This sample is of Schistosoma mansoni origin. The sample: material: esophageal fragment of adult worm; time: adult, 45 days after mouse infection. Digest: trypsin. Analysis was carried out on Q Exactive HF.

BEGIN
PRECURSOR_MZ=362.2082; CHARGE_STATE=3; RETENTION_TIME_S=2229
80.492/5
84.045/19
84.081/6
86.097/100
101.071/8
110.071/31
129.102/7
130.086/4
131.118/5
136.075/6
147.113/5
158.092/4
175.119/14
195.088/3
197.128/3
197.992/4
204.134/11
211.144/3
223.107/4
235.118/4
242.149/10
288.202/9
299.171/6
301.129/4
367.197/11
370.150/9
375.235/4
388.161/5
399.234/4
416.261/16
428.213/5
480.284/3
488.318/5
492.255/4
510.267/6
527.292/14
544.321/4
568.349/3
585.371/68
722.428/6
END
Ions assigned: [(84.045, "immonium E-H2O"), (86.097, "immonium L/I"), (101.071, "immonium Q"), (158.092, "y1-NH3"), (175.119, "y1"), (242.149, "b2"), (288.202, "y2"), (299.171, "b3"), (399.234, "y3-NH3"), (416.261, "y3"), (428.213, "b4"), (527.292, "y4-NH3"), (544.321, "y4")]
Matches: {"LQGELQQLR": "99%"}
PTMs: none
Molecular formula: C46H81N15O15
Mass error: -0.8 ppm
Share of listed intensity explained: 48%
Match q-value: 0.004
Order taken from the database: L1-Q2